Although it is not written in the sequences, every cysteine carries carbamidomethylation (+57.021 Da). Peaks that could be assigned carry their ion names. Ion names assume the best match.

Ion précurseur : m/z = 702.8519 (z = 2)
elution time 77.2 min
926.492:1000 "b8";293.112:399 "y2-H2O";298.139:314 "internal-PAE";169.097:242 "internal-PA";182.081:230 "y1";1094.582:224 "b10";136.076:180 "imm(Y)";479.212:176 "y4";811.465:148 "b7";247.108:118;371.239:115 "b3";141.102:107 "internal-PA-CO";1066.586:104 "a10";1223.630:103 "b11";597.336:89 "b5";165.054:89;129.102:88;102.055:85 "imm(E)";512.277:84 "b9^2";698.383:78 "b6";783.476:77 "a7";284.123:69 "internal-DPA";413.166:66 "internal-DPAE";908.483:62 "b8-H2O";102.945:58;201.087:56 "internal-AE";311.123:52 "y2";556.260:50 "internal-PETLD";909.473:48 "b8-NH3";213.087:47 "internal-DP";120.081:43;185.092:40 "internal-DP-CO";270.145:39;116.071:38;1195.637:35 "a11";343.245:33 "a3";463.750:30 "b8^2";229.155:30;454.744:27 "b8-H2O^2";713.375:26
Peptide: RTLPETLDPAEY - 99%
Formula: C62H97N15O22 | Explained intensity: 89% | Backbone bonds with an ion: 8 of 11 | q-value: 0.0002 | From protein: NADH dehydrogenase [ubiquinone] 1 beta subcomplex subunit 4 (NDUFB4, O95168) | Measured neutral mass: 1403.689 Da | Stretches of unproven order: R1-L3, P4-E5

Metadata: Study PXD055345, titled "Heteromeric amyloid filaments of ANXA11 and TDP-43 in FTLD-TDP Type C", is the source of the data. Taxonomy: Homo sapiens. Sample details: material: prefrontal cortex, sarkosyl-insoluble filament extract; clinical group: FTLD-TDP type C; extract: sarkosyl-insoluble, chymotrypsin digest; fraction: 2. Enzyme: chymotrypsin. Recorded with HCD fragmentation (instrument: Q Exactive Plus).